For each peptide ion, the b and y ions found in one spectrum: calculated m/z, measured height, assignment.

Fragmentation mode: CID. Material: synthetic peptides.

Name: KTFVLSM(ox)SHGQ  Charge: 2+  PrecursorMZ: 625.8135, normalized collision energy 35
204.098/0.065 y2
230.150/0.104 b2
288.116/0.012 y5(2+)
295.189/0.012 b5(2+)
341.157/0.184 y3
377.218/0.062 b3
388.174/0.022 y7(2+)
412.223/0.019 b7(2+)
428.189/0.166 y4
437.708/0.022 y8(2+)
476.287/0.286 b4
511.242/0.188 y9(2+)
524.268/0.430 b9(2+)
552.779/0.520 b10(2+)
561.766/0.386 y10(2+)
575.224/0.272 y5
589.371/0.697 b5
662.256/1.000 y6
676.403/0.122 b6
775.340/0.920 y7
823.438/0.111 b7
874.409/0.429 y8
910.470/0.127 b8
1021.477/0.531 y9
1047.529/0.186 b9
1104.551/0.328 b10
1122.525/0.728 y10

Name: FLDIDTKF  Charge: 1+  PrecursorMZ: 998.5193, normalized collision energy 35
294.181/0.043 y2
376.187/0.643 b3
395.229/0.410 y3
489.271/0.233 b4
510.256/0.319 y4
604.298/0.601 b5
623.340/0.393 y5
705.345/1.000 b6
738.367/0.273 y6
833.440/0.742 b7
851.451/0.220 y7

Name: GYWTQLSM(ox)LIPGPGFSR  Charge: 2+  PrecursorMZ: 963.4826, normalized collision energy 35
407.171/0.001 b3
409.219/0.003 y3
466.241/0.001 y4
508.219/0.002 b4
563.294/0.013 y5
589.305/0.001 y11(2+)
620.315/0.019 y6
636.278/0.002 b5
709.877/0.001 y13(2+)
717.368/1.000 y7
749.362/0.010 b6
760.401/0.004 y14(2+)
830.452/0.057 y8
836.394/0.005 b7
934.972/0.001 y16(2+)
943.536/0.014 y9
983.429/0.005 b8
1090.571/0.007 y10
1096.513/0.057 b9
1177.603/0.022 y11
1209.597/0.483 b10
1290.688/0.011 y12
1306.650/0.012 b11
1363.672/0.008 b12
1418.746/0.003 y13
1460.724/0.001 b13
1517.746/0.001 b14
1519.794/0.002 y14
1664.814/0.005 b15
1751.846/0.002 b16

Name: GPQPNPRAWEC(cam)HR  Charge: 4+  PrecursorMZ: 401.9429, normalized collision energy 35
155.081/0.046 b2
156.593/0.008 y2(2+)
158.074/0.002 y3(3+)
175.119/0.022 y1
201.089/0.006 y4(3+)
236.608/0.079 y3(2+)
263.115/0.003 y5(3+)
283.140/0.029 b3
286.794/0.005 y6(3+)
301.129/0.004 y4(2+)
312.178/0.023 y2
338.828/0.011 y7(3+)
371.179/0.039 y8(3+)
374.198/0.036 b7(2+)
380.193/0.053 b4
394.169/0.011 y5(2+)
409.717/0.007 b8(2+)
441.544/1.000 y10(3+)
472.209/0.033 y3
477.551/0.008 b12(3+)
484.230/0.255 y11(3+)
494.236/0.013 b5
502.757/0.016 b9(2+)
507.738/0.004 y7(2+)
516.581/0.018 y12(3+)
556.264/0.198 y8(2+)
567.278/0.026 b10(2+)
591.289/0.003 b6
601.251/0.013 y4
613.286/0.034 y9(2+)
647.293/0.005 b11(2+)
661.812/0.001 y10(2+)
715.823/0.001 b12(2+)
725.841/0.004 y11(2+)
747.390/0.001 b7
774.368/0.001 y12(2+)
787.330/0.001 y5
858.368/0.001 y6
1004.506/0.001 b9

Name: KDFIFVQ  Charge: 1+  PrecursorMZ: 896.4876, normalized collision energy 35
391.198/0.077 b3
393.213/0.011 y3
504.282/0.114 b4
506.297/0.014 y4
651.350/0.235 b5
653.366/0.024 y5
750.419/1.000 b6
768.393/0.016 y6

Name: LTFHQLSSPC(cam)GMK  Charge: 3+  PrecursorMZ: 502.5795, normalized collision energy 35
147.113/0.005 y1
168.091/0.001 y3(2+)
215.139/0.109 b2
250.137/0.003 b4(2+)
278.153/0.004 y2
296.633/0.114 y5(2+)
314.166/0.014 b5(2+)
335.175/0.013 y3
340.149/0.079 y6(2+)
362.207/0.123 b3
370.708/0.107 b6(2+)
383.665/0.027 y7(2+)
414.224/0.111 b7(2+)
440.207/0.074 y8(2+)
457.740/0.119 b8(2+)
495.205/0.042 y4
499.266/0.001 b4
572.766/0.040 y10(2+)
586.282/0.011 b10(2+)
592.258/0.252 y5
627.325/0.035 b5
646.300/1.000 y11(2+)
679.290/0.239 y6
680.313/0.109 b12(2+)
696.824/0.388 y12(2+)
740.409/0.032 b6
766.322/0.184 y7
827.441/0.030 b7
879.406/0.014 y8
914.473/0.027 b8
1007.465/0.016 y9
1011.526/0.001 b9

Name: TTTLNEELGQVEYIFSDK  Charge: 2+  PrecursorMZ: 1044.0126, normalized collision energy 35
304.150/0.001 b3
349.172/0.075 y3
417.234/0.012 b4
496.240/0.340 y4
531.277/0.019 b5
593.293/0.002 y10(2+)
609.324/0.179 y5
660.320/0.036 b6
714.356/0.003 y12(2+)
772.388/0.349 y6
778.878/0.007 y13(2+)
789.362/0.043 b7
835.899/0.025 y14(2+)
901.430/0.386 y7
902.447/0.290 b8
942.965/0.090 y16(2+)
959.468/0.041 b9
993.489/0.011 y17(2+)
1000.499/0.336 y8
1087.527/0.070 b10
1128.557/0.183 y9
1185.579/1.000 y10
1186.595/0.660 b11
1298.663/0.400 y11
1315.638/0.092 b12
1427.705/0.244 y12
1478.701/0.073 b13
1556.748/0.161 y13
1591.785/0.146 b14
1670.791/0.151 y14
1738.853/0.056 b15
1783.875/0.010 y15
1825.885/0.010 b16
1884.923/0.008 y16
1940.912/0.018 b17
1985.970/0.001 y17

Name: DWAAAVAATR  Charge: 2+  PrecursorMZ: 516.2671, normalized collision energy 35
175.119/0.063 y1
259.158/0.028 y5(2+)
276.167/0.238 y2
294.677/0.004 y6(2+)
302.114/0.545 b2
330.195/0.042 y7(2+)
347.204/0.481 y3
365.714/0.016 y8(2+)
373.151/0.441 b3
418.241/0.755 y4
444.188/0.553 b4
458.754/0.034 y9(2+)
588.346/0.766 y6
614.293/0.572 b6
659.383/0.718 y7
685.330/0.439 b7
730.421/1.000 y8
756.367/0.271 b8
857.415/0.089 b9
916.500/0.001 y9

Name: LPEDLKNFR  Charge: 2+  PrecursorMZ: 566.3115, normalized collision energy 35
175.119/0.007 y1
211.144/0.017 b2
282.666/0.002 y4(2+)
322.187/0.059 y2
339.208/0.020 y5(2+)
340.187/0.018 b3
396.722/0.027 y6(2+)
436.230/0.085 y3
455.214/0.071 b4
461.243/0.090 y7(2+)
509.769/1.000 y8(2+)
564.325/0.001 y4
568.298/0.007 b5
677.409/0.118 y5
696.393/0.022 b6
792.436/0.150 y6
810.436/0.004 b7
921.479/0.124 y7
957.504/0.010 b8
1018.532/0.030 y8

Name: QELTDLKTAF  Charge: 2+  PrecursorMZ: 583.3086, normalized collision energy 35
166.086/0.097 y1
237.123/0.111 y2
258.108/0.195 b2
290.179/0.002 y5(2+)
338.171/0.127 y3
371.193/0.183 b3
398.216/0.036 y7(2+)
454.758/0.687 y8(2+)
465.251/0.012 b8(2+)
466.266/1.000 y4
472.240/0.073 b4
500.769/0.369 b9(2+)
519.279/0.011 y9(2+)
579.350/0.004 y5
587.267/0.013 b5
694.377/0.758 y6
700.351/0.212 b6
795.425/0.722 y7
828.446/0.112 b7
908.509/0.493 y8
929.494/0.079 b8
1000.531/0.182 b9
1037.551/0.026 y9

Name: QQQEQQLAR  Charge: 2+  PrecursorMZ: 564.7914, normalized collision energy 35
175.119/0.474 y1
244.153/0.054 y4(2+)
246.156/0.965 y2
257.124/0.274 b2
359.240/0.538 y3
385.183/0.239 b3
436.733/0.467 y7(2+)
487.299/1.000 y4
500.762/0.784 y8(2+)
514.226/0.382 b4
615.357/0.588 y5
744.400/0.645 y6
770.343/0.101 b6
872.458/0.333 y7
883.427/0.212 b7
954.464/0.499 b8
1000.517/0.103 y8

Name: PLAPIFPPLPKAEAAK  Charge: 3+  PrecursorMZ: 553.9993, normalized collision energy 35
209.618/0.001 y4(2+)
211.144/0.104 b2
218.150/0.001 y2
245.137/0.002 y5(2+)
282.181/0.133 b3
289.187/0.010 y3
309.184/0.001 y6(2+)
357.711/0.037 y7(2+)
379.234/0.005 b4
414.253/0.003 y8(2+)
418.230/0.003 y4
462.779/0.006 y9(2+)
489.267/0.005 y5
492.318/0.016 b5
511.306/0.173 y10(2+)
584.840/0.081 y11(2+)
586.366/0.009 b11(2+)
617.362/0.003 y6
621.884/0.001 b12(2+)
639.386/0.070 b6
641.382/0.039 y12(2+)
686.405/0.014 b13(2+)
689.908/1.000 y13(2+)
714.414/0.033 y7
721.924/0.002 b14(2+)
725.427/0.337 y14(2+)
736.439/0.007 b7
757.443/0.005 b15(2+)
781.969/0.060 y15(2+)
827.499/0.002 y8
924.551/0.027 y9
946.576/0.012 b9
1021.604/0.065 y10
1043.629/0.001 b10
1168.672/0.005 y11
1242.761/0.001 b12
1281.757/0.001 y12
1378.809/0.001 y13